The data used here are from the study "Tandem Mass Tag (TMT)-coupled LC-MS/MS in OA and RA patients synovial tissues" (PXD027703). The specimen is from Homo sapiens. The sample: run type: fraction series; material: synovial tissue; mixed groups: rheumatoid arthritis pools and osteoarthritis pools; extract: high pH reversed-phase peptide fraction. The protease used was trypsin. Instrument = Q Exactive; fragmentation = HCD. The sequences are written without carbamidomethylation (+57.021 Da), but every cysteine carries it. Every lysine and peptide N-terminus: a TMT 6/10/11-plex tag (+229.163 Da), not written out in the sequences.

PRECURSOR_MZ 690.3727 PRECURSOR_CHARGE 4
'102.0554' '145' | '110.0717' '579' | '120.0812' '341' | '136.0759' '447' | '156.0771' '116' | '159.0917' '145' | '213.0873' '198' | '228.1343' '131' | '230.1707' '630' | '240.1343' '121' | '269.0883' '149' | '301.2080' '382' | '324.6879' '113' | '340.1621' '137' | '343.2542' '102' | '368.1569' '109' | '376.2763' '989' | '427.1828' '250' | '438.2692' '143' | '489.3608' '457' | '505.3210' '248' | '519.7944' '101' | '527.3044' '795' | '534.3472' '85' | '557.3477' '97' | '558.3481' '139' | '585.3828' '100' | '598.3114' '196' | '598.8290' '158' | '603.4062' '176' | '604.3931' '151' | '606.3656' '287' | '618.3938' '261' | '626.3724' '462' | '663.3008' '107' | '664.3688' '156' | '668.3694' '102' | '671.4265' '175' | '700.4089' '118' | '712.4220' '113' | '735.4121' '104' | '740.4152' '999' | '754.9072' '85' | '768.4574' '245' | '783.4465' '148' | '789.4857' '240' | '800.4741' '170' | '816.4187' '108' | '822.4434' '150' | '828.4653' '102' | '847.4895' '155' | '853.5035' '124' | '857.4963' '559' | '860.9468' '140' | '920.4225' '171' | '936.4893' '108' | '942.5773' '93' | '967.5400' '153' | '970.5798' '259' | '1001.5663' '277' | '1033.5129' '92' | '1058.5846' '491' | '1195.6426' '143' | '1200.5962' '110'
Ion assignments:
- 102.0554: Imm-E
- 110.0717: Imm-H
- 159.0917: Imm-W
- 213.0873: int(PD)
- 228.1343: int(NL)
- 230.1707: cleaved tag
- 301.2080: b1
- 376.2763: y1
- 427.1828: int(PDVD)
- 489.3608: y2
- 527.3044: b3
- 603.4062: y3
- 626.3724: b4
- 712.4220: a5
- 740.4152: b5
- 754.9072: y11^2
- 789.4857: y4
- 853.5035: b6
- 860.9468: y13^2
- 967.5400: b7
- 1001.5663: y6
- 1058.5846: y7
- 1195.6426: y8
Proposed peptide: APEVNLNAPDVDVHGPDWNLK
Conf.: firm
Mods: only the fixed ones; Mass error: +4.5 ppm; Matched intensity: 54%; Precursor neutral mass: 2757.462 Da; Residues the ladder does not order: P2-E3, P9-D10, V11-V13, P16-D17